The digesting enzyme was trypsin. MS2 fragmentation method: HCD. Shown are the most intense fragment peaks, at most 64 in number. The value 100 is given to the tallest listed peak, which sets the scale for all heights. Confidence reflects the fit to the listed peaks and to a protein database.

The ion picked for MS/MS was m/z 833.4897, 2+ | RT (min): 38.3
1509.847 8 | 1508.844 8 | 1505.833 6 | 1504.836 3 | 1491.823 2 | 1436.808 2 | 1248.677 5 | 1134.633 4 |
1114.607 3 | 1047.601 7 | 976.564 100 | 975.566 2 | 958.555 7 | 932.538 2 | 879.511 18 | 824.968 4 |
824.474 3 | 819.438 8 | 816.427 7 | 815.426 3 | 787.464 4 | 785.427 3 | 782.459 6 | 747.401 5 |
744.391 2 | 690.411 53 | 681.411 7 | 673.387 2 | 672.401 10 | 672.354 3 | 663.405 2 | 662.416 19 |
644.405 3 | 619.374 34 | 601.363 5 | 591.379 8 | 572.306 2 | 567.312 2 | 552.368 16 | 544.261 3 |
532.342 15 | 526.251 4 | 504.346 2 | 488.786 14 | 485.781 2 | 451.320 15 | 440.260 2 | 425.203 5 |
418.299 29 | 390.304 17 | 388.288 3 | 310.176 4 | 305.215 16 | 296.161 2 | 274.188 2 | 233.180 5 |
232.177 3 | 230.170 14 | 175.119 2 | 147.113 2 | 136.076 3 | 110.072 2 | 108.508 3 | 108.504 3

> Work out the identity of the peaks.
mz,ion
296.161,int(PPT)
305.215,intact tag
390.304,a1+
418.299,b1+
425.203,int(PPTE)
440.260,y5++
451.320,y1+
488.786,y6++
504.346,a2+
526.251,int(PPTET)
532.342,b2+
552.368,y2+
591.379,a3+
601.363,b3-H2O+
619.374,b3+
662.416,a4+
663.405,y3-H2O+
672.401,b4-H2O+
673.387,b4-NH3+
681.411,y3+
690.411,b4+
782.459,y4+
787.464,b5+
824.474,precursor-H2O++
824.968,precursor-NH3++
879.511,y5+
958.555,y6-H2O+
976.564,y6+
1047.601,y7+
1114.607,b8+
1134.633,y8+
1248.677,y9+

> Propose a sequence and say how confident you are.
[TMTpro]-INSAPPTETK[TMTpro]
Probability: 0.99
Runners-up: nothing close

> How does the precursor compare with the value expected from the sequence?
Error +3.2 ppm vs. calculated m/z 833.4870.

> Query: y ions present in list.
y1, y2, y3, y4, y5, y6, y7, y8 and y9.

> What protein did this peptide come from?
Bromodomain adjacent to zinc finger domain protein 1A (BAZ1A, Q9NRL2, Homo sapiens), residues 1318 to 1327.